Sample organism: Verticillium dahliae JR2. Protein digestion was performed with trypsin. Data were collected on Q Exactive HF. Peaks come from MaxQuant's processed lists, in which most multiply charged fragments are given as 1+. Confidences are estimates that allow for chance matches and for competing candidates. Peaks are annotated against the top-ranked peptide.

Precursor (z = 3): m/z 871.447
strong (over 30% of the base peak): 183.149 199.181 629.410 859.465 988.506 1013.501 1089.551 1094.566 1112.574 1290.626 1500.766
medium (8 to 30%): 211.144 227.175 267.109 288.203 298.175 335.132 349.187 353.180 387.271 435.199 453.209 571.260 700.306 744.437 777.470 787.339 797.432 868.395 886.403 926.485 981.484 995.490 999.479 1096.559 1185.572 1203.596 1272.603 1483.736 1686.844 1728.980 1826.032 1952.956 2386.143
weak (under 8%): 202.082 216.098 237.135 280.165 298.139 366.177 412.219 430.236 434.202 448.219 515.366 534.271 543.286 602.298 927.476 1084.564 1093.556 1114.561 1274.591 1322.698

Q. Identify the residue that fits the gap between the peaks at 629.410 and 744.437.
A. Spacing 115.027 -> aspartate (D), residue mass 115.027.

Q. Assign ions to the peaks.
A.
1290.626  y11
1500.766  y13
1112.574  b10
199.181  a2
1094.566  b10-H2O
988.506  y8
1089.551  y9
629.410  y5
859.465  y7
183.149  internal PI-CO
1013.501  b9
1203.596  y10
744.437  y6
1483.736  y13-NH3
1272.603  y11-H2O
227.175  b2
995.490  b9-H2O
298.175  internal PIS
335.132  internal GNY
288.203  y2
1952.956  y17
211.144  internal PI
387.271  y3
2386.143  y21
926.485  b8
453.209  internal VHES
267.109  internal HE
1185.572  y10-H2O
797.432  b7
412.219  internal PISN
280.165  internal PIS-H2O
434.202  internal GNYV
1322.698  b12
602.298  y10^2+
515.366  y4
366.177  internal VHE
202.082  internal SN
448.219  internal IGNY
430.236  y7^2+
216.098  internal NT
237.135  internal VH
543.286  b5-H2O

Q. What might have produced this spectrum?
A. IIGNYVHESVPISNTEDDNKVIR (0.99)

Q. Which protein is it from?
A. serine--tRNA ligase (BJF96_g4712, A0A2J8DV40), residues 107 to 129.

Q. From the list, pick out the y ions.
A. y2, y3, y4, y5, y6, y7, y8, y9, y10, y11, y13, y17 and y21.

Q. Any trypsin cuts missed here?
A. 1, located after K20.

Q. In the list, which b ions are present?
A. b2, b7, b8, b9, b10 and b12.